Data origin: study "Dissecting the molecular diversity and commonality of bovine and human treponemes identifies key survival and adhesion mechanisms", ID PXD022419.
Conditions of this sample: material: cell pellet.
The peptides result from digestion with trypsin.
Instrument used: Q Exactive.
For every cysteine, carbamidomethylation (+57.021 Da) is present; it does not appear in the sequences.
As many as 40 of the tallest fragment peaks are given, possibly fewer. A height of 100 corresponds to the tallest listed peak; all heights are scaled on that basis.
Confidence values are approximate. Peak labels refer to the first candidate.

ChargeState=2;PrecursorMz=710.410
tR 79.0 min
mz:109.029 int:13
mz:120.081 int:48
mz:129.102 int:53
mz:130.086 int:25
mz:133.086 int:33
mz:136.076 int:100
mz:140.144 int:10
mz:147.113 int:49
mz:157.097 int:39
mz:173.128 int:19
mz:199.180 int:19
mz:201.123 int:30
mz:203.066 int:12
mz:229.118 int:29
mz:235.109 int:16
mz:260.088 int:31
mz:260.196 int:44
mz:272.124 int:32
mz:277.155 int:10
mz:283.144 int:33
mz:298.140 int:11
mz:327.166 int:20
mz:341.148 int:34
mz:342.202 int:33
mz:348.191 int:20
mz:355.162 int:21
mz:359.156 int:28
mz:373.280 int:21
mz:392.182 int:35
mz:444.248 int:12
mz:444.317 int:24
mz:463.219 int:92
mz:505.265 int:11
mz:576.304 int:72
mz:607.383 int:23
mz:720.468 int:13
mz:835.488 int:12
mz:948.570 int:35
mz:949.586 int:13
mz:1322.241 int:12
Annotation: 147.113 y1 +K, 260.196 y2 +L, 373.280 y3 +I, 444.317 y4 +A, 607.383 y5 +Y, 720.468 y6 +I, 835.488 y7 +D, 948.570 y8 +L, 157.097 b2 +VG, 272.124 b3 +D, 359.156 b4 +S, 130.086 y1-17, 341.148 b4-18, 129.102 a2, 173.128 int(SI-28), 201.123 int(SI), 203.066 int(DS), 229.118 int(LD), 235.109 int(YA), 260.088 int(GDS), 277.155 int(IY), 342.202 int(ILD), 348.191 int(IYA), 392.182 int(DIY), 463.219 int(DIYA), 505.265 int(LDIY), 136.076 immonium Y
Best hit: VGDSILDIYAILK
Reliability: 99%
Alternatives: none
PTMs: none
Calculated mass: 1418.8021 Da
Matched intensity: 73%
Source protein: Tetratricopeptide repeat protein (FUT82_10295, A0A0B7GT20)
Position in protein: 90-102
Observed mass: 1418.805 Da